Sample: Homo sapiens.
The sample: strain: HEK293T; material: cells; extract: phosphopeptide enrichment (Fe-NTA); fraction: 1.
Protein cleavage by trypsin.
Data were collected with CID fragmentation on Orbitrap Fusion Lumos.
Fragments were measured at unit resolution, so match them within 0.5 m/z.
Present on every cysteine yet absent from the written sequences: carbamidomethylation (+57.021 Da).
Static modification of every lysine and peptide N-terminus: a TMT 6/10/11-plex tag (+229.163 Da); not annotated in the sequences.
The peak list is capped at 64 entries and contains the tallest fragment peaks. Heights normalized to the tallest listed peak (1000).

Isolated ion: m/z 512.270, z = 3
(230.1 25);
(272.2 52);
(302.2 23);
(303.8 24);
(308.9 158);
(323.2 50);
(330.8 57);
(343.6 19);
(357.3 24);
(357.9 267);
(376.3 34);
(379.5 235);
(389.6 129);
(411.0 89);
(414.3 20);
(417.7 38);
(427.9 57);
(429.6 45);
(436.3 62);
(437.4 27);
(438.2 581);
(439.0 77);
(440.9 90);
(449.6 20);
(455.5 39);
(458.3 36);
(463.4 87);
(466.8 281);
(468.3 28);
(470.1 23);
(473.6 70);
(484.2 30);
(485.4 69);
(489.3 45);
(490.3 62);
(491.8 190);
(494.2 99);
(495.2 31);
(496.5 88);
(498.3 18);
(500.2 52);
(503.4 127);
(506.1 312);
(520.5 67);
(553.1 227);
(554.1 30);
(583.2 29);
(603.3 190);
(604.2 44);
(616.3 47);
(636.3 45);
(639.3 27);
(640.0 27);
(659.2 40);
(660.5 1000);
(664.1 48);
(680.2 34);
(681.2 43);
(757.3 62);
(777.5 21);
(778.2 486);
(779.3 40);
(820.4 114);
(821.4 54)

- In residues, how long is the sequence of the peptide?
  The peptide has 12 residues.

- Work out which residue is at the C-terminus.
  Arginine, i.e. R.

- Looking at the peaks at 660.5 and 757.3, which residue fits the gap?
  A residue mass of 97.1, that of proline (P), matches the observed gap of 96.8.

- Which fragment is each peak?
  272.2: y2+, 553.1: y5+, 681.2: y6+, 778.2: y7+, 389.6: y7++, 438.2: y8++, 466.8: y9++, 490.3: b2+, 603.3: b3+, 660.5: b4+, 757.3: b5+, 379.5: b5++, 491.8: b7++, 506.1: precursor-H2O+++, 554.1: y5+ iso1, 604.2: b3+ iso1, 779.3: y7+ iso1

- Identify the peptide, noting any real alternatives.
  FLLGPPQGGS(ph)PR
Estimated probability: 0.99

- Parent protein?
  Structure-specific endonuclease subunit SLX4 (SLX4, Q8IY92), residues 1035 to 1046.

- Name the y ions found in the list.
  y2, y5, y6, y7, y8 and y9.

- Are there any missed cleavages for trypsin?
  It has none.

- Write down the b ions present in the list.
  b2, b3, b4, b5 and b7.